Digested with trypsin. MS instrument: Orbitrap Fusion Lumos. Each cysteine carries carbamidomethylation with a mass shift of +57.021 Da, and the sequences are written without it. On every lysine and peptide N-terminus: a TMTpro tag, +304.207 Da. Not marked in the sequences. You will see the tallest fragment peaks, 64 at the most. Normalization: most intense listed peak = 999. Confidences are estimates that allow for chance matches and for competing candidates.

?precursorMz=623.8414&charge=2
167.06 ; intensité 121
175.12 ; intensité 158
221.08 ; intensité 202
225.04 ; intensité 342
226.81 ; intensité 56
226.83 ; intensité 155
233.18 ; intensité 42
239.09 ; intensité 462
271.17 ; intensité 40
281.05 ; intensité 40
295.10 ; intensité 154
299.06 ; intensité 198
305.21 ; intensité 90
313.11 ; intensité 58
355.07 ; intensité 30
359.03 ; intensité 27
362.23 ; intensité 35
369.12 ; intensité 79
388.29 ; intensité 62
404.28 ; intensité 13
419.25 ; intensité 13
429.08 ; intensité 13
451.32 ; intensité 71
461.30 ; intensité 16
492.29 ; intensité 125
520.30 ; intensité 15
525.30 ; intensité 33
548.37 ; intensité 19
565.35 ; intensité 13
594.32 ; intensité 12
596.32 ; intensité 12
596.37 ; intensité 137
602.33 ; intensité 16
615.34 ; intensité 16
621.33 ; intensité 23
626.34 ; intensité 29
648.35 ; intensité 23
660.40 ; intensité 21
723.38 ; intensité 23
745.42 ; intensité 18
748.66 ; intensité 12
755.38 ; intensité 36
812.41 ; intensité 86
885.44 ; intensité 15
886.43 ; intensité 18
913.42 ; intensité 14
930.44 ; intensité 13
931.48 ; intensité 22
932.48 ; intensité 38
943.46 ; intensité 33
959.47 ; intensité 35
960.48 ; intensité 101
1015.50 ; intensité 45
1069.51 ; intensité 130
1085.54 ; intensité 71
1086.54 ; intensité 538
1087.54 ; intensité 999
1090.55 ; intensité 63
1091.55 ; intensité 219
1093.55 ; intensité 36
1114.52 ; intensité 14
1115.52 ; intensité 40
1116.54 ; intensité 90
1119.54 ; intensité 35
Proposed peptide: GYTEGFLR
Probability correct: 90%
Modified residues: only the fixed ones; Chemical formula: C51[13C]7H88N12[15N]2O16; Precursor error: +0.3 ppm; Share of listed intensity explained: 13%; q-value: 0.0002; Measured neutral mass: 1245.668 Da
Fragment assignments: 175.12 [y1], 271.17 [y2-NH3], 305.21 [intact tag], 362.23 [b1], 492.29 [y4], 525.30 [b2], 615.34 [precursor-NH3++], 621.33 [y5], 626.34 [b3], 755.38 [b4], 812.41 [b5], 885.44 [y7], 931.48 [a6], 959.47 [b6]